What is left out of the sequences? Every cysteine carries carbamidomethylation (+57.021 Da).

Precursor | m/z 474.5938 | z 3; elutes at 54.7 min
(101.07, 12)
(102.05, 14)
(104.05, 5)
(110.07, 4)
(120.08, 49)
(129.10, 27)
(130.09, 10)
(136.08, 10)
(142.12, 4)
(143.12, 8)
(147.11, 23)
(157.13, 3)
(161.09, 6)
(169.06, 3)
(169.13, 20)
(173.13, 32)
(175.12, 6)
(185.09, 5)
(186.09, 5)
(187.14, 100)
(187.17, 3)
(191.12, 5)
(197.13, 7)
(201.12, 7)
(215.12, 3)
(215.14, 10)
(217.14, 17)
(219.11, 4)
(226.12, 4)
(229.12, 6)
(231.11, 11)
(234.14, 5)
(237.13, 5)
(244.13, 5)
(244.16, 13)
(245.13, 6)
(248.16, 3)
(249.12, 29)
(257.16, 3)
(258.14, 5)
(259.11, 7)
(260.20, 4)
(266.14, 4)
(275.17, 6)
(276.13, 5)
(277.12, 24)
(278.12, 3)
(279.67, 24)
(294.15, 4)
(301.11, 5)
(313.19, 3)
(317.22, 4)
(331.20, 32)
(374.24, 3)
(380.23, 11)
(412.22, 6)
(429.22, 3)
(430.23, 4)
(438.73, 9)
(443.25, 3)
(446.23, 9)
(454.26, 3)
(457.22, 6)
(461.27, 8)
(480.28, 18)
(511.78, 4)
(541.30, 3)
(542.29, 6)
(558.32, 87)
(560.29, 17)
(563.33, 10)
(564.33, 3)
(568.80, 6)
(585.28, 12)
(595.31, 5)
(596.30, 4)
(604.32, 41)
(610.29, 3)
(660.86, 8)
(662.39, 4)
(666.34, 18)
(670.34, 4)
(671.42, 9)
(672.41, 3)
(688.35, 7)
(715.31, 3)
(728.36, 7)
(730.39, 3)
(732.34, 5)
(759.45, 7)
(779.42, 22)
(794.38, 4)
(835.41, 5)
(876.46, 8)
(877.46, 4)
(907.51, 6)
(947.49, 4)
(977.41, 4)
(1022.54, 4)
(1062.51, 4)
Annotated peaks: 147.11 (y(1)) | 260.20 (y(2)) | 317.22 (y(3)) | 480.28 (y(4)) | 595.31 (y(5)) | 666.34 (y(6)) | 779.42 (y(7)) | 907.51 (y(8)) | 454.26 (y(8)(2+)) | 1022.54 (y(9)) | 511.78 (y(9)(2+)) | 568.80 (y(10)(2+)) | 604.32 (y(11)(2+)) | 660.86 (y(12)(2+)) | 215.14 (b(2)) | 129.10 (y(1)-H2O) | 130.09 (y(1)-NH3) | 560.29 (y(10)-NH3(2+)) | 197.13 (b(2)-H2O) | 187.14 (a(2)) | 301.11 (int. AND) | 136.08 (immonium Y)
Proposed peptide: TIANDKLADYGLK (prob. 99%)
PTMs: none | Chemical formula: C63H104N16O21 | Calculated monoisotopic mass: 1420.7562 Da | Bond coverage: 12 of 12 | Precursor neutral mass: 1420.760 Da
Probable co-eluting peptide: VHGYQFEIDPSK [z=3] - 234.14 (y(2)) | 237.13 (b(2)) | 294.15 (b(3)) | 331.20 (y(3)) | 446.23 (y(4)) | 457.22 (b(4)) | 585.28 (b(5)) | 688.35 (y(6)) | 835.41 (y(7))

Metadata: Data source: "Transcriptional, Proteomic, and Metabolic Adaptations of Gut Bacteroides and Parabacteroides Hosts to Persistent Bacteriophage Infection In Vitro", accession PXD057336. Protease for the digest: trypsin. The measurements used Orbitrap Exploris 480 as the mass spectrometer and HCD for fragmentation.